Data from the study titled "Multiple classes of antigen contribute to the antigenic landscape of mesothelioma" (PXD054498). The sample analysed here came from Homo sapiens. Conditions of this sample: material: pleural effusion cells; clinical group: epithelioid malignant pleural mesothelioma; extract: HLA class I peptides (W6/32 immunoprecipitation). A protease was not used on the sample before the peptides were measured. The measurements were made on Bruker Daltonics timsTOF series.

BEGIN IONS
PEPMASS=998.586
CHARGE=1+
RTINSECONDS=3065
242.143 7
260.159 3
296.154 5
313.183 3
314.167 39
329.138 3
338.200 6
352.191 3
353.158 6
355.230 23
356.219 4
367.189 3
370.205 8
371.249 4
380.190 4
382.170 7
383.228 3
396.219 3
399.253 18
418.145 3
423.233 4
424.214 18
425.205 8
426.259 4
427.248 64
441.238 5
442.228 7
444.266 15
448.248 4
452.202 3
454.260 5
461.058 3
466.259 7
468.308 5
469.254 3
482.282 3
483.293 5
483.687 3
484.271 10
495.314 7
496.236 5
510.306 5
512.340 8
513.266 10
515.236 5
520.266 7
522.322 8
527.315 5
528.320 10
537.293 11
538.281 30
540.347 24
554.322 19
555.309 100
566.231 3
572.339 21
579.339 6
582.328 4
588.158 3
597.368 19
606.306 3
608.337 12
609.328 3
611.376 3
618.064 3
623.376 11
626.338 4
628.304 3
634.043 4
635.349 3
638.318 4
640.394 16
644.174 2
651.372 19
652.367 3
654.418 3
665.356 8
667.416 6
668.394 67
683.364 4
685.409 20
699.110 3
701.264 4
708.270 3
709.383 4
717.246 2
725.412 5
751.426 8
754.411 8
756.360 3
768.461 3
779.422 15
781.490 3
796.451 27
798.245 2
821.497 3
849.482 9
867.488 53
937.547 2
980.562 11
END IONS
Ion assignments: y4 = 444.266, y6 +GA = 572.339, y7 +L = 685.409, b3 +AEL = 314.167, b4 +L = 427.248, b5 +G = 484.271, b6 +A = 555.309, b7 +L = 668.394, b8 +Q = 796.451, b9 +A = 867.488, y3-H2O = 313.183, y8-NH3 = 781.490, b5-H2O = 466.259, b6-H2O = 537.293, b8-NH3 = 779.422, b9-H2O = 849.482, a4 = 399.253, a6 = 527.315, a7 = 640.394, a8 = 768.461, prec-H2O = 980.562, internal LQ = 242.143, internal ELL-H2O = 338.200, internal LLGA = 355.230, internal ELL = 356.219, internal GALQ = 370.205
Candidate: AELLGALQAL, 80% or AELLQIQAL, 20%
Observed mass: 997.579 Da